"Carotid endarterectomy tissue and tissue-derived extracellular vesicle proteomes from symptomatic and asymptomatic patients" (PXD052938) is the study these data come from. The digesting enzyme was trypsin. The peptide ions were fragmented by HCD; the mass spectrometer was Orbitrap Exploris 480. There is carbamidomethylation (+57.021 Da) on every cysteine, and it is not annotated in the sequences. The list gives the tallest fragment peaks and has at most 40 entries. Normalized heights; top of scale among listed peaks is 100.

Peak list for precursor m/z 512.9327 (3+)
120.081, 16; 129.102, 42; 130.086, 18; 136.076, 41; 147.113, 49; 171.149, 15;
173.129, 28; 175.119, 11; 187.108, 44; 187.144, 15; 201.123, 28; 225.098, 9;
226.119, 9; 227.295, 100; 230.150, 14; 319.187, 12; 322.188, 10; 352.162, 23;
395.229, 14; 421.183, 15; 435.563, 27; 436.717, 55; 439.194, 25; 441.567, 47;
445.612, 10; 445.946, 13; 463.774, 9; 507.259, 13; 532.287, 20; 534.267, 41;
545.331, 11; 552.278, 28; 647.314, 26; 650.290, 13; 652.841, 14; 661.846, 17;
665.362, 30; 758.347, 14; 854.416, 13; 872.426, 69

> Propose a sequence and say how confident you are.
N(deam)VHSILPQDHTFK
Estimated probability: 0.98

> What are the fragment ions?
147.113,y1
395.229,y3
532.287,y4
647.314,y5
872.426,y7
436.717,y7(2+)
661.846,y11(2+)
441.567,y11(3+)
352.162,b3
439.194,b4
552.278,b5
665.362,b6
129.102,y1-18
130.086,y1-17
758.347,y6-17
854.416,y7-18
652.841,y11-18(2+)
421.183,b4-18
534.267,b5-18
187.108,a2
507.259,p-17(3+)
173.129,internal SI-28
201.123,internal SI
225.098,internal HS
226.119,internal PQ
120.081,imm(F)